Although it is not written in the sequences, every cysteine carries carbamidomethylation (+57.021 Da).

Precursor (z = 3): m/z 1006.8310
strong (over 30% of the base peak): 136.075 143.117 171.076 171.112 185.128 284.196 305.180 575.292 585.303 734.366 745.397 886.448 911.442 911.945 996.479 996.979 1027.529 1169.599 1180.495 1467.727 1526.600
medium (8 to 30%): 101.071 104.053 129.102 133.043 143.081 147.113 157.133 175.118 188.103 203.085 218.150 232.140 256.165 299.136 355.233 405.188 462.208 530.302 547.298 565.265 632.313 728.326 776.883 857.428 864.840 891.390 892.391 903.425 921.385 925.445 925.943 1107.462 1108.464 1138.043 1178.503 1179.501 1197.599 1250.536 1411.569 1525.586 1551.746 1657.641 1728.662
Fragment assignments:
- 175.118: y(1)+ +R
- 232.140: y(2)+ +G
- 530.302: y(5)+ +GLQ
- 886.448: y(9)+
- 1169.599: y(12)+ +P(+15.99)GL
- 585.303: y(12)++
- 1467.727: y(15)+ +P(+15.99)GQ
- 734.366: y(15)++
- 911.442: y(19)++
- 996.479: y(21)++ +P(+15.99)G
- 171.112: b(2)+ +GL
- 575.292: b(6)+
- 632.313: b(7)+ +G
- 745.397: b(8)+ +L
- 1027.529: b(11)+ +PGQ
- 1197.599: b(13)+ +P(+15.99)G
- 1551.746: b(17)+
- 925.445: b(20)++ +P(+15.99)GQ
- 143.117: a(2)+
- 256.165: a(3)+
- 547.298: a(6)+
- 143.081: internal P(+15.99)G-CO
- 171.076: internal P(+15.99)G
- 299.136: internal GQP(+15.99)
- 405.188: internal P(+15.99)GPH
- 462.208: internal P(+15.99)GPHG
- 101.071: Imm-Q
- 911.945: y(19)++ isotope
- 925.943: b(20)++ isotope
- 996.979: y(21)++ isotope
Likeliest peptide: GLP(+15.99)GPHGLPGQP(+15.99)GPP(+15.99)GSP(+15.99)GQP(+15.99)GLGGNQGLQGR
How sure: 0.35
Lower-ranked matches: none

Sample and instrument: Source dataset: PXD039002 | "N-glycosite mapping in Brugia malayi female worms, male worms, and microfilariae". The sample under study is from Brugia malayi. Experimental condition: material: whole worms; time: adult male; treatment: PNGase F deglycosylation in 18O water; extract: total tryptic peptides (no enrichment). Cleavage enzyme: trypsin. MS instrument: Q Exactive.